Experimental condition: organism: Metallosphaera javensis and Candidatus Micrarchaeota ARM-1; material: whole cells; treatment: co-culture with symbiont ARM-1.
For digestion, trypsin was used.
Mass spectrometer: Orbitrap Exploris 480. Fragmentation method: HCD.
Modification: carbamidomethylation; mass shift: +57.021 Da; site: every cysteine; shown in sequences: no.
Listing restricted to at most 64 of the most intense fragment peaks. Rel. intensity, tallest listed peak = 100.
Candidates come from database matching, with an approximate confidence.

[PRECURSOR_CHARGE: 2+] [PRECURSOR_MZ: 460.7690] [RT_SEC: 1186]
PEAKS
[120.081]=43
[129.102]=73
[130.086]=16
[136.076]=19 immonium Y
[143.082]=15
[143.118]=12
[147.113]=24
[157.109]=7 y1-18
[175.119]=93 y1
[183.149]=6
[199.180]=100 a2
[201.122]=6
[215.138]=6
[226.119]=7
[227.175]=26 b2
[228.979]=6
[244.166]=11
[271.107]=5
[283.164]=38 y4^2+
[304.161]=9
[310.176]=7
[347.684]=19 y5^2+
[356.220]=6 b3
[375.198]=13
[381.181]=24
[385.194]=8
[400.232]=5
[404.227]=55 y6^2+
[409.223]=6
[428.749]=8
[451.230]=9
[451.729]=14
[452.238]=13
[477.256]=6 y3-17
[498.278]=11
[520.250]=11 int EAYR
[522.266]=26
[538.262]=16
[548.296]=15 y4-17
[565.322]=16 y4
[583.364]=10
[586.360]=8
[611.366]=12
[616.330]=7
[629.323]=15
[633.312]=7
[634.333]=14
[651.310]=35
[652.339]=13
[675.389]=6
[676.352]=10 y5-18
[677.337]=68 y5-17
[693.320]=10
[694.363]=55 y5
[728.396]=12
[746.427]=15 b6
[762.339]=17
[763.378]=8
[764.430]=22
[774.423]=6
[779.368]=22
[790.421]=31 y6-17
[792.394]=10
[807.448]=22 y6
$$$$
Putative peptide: IIEAYRR
Estimated probability: 0.80
Close rivals: something unlisted [0.20]
Measured neutral mass: 919.523 Da